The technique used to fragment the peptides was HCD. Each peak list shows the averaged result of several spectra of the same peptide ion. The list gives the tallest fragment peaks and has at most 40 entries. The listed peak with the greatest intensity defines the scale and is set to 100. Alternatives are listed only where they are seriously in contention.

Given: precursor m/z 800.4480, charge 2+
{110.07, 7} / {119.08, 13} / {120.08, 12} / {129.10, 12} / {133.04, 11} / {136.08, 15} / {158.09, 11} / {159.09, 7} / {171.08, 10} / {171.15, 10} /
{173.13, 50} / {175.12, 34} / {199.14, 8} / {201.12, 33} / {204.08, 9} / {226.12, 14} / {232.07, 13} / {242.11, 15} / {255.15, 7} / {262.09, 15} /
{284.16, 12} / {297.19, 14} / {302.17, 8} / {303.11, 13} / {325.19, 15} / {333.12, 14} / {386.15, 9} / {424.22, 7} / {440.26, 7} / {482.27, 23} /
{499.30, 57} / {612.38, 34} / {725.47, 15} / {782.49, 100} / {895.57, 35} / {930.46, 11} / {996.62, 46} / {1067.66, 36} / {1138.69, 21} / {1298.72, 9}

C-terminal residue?
That is arginine (R).

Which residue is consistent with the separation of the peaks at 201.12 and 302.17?
The distance between the peaks is 101.05, which fits the residue mass of threonine (T), 101.05.

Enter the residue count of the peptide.
Its length is 16 residues.

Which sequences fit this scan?
SLTC[+57.0215]AATLGILPAGVR
ID confidence: very high, 99%
Other contenders: none found

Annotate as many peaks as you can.
immonium C(cam) at 133.04 | y1-NH3 at 158.09 | a2 at 173.13 | y1 at 175.12 | b2 at 201.12 | internal-C[+57.0215]A-CO at 204.08 | internal-PAG at 226.12 | internal-C[+57.0215]A at 232.07 | internal-TC[+57.0215] at 262.09 | b3-H2O at 284.16 | b3 at 302.17 | internal-C[+57.0215]AA at 303.11 | internal-PAGV at 325.19 | internal-TC[+57.0215]A at 333.12 | y5-NH3 at 482.27 | y5 at 499.30 | y6 at 612.38 | y7 at 725.47 | y8 at 782.49 | y9 at 895.57 | y10 at 996.62 | y11 at 1067.66 | y12 at 1138.69 | y13 at 1298.72

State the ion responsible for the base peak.
Ion y8 is the peak at m/z 782.49: the last 8 residues (GILPAGVR), charge 1+.

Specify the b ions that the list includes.
b2 and b3.

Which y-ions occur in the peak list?
y1, y5, y6, y7, y8, y9, y10, y11, y12 and y13.

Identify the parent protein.
Nickel import ATP-binding protein NikD (nikD, P33593), residues 43 to 58.